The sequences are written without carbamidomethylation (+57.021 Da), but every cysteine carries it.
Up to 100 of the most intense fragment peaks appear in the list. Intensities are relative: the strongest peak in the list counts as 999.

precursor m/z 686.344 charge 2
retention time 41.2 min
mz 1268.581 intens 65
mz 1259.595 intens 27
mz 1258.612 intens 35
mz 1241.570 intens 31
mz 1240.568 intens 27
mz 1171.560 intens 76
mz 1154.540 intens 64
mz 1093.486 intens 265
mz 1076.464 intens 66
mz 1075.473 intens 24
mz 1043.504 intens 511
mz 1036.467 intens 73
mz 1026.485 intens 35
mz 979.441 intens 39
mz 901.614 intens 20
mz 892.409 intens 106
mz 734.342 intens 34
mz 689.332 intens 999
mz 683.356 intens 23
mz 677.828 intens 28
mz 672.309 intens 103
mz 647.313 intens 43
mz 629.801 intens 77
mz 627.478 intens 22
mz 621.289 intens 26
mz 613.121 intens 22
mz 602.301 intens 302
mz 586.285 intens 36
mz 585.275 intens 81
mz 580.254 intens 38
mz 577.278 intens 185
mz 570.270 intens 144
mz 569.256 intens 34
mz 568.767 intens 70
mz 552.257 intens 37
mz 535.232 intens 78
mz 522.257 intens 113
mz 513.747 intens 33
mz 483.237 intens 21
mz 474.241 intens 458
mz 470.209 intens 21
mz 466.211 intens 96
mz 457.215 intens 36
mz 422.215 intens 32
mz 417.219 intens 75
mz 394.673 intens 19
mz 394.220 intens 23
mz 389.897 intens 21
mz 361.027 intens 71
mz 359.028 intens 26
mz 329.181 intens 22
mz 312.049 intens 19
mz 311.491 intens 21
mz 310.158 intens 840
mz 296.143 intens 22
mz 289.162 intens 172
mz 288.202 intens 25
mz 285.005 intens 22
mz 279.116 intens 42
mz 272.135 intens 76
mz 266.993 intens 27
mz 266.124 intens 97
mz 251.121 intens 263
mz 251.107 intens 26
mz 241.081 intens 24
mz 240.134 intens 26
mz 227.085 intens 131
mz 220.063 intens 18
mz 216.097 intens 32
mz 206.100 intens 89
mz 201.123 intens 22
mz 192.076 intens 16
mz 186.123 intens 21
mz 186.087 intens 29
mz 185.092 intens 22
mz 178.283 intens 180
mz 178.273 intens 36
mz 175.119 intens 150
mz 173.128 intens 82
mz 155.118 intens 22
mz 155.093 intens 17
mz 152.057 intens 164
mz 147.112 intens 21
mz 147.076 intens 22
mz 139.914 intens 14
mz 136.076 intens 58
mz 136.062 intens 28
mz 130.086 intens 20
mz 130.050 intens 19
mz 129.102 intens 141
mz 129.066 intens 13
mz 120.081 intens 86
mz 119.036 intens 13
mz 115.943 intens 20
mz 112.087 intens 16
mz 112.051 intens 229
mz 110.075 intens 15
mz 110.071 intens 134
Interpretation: LSQK(bio)SQGQNR, very likely, 90%
PTMs: biotinylation on K4 | Chemical formula: C55H94N20O19S | Share of listed intensity explained: 48% | Backbone bonds with an ion: 9 of 9 | Protein: Origin recognition complex subunit 2 (Orc2, Q60862) | Observed mass: 1370.673 Da | Order not fixed by the main ion series: none
Labelled peaks: y(1) at 175.119; y(2) at 289.162; y(3) at 417.219; y(4) at 474.241; y(5) at 602.301; y(6) at 689.332; y(7) at 1043.504; y(7)++ at 522.257; y(8) at 1171.560; y(8)++ at 586.285; y(9)++ at 629.801; b(2) at 201.123; b(3) at 329.181; b(4) at 683.356; y(2)-NH3 at 272.135; y(4)-NH3 at 457.215; y(5)-NH3 at 585.275; y(6)-NH3 at 672.309; y(7)-NH3 at 1026.485; y(7)-NH3++ at 513.747; y(8)-NH3 at 1154.540; y(8)-H2O++ at 577.278; y(9)-NH3 at 1241.570; y(9)-NH3++ at 621.289; a(2) at 173.128; p-NH3++ at 677.828; internal QG at 186.087; internal SQ at 216.097; internal QK(bio) at 483.237; internal SQK(bio)-H2O at 552.257; internal SQK(bio) at 570.270; immonium R-NH3 at 112.087

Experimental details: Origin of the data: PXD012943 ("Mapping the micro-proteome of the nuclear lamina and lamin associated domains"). Organism of origin: Mus musculus. Nuclei isolated, lysed in urea, trypsin digested, biotinylated peptides enriched with anti-biotin antibody (BioSITe), C18 desalted; nanoLC-MS/MS on Orbitrap Fusion Lumos, 95 min gradient, HCD. The digesting enzyme was trypsin. Peptides were fragmented with HCD.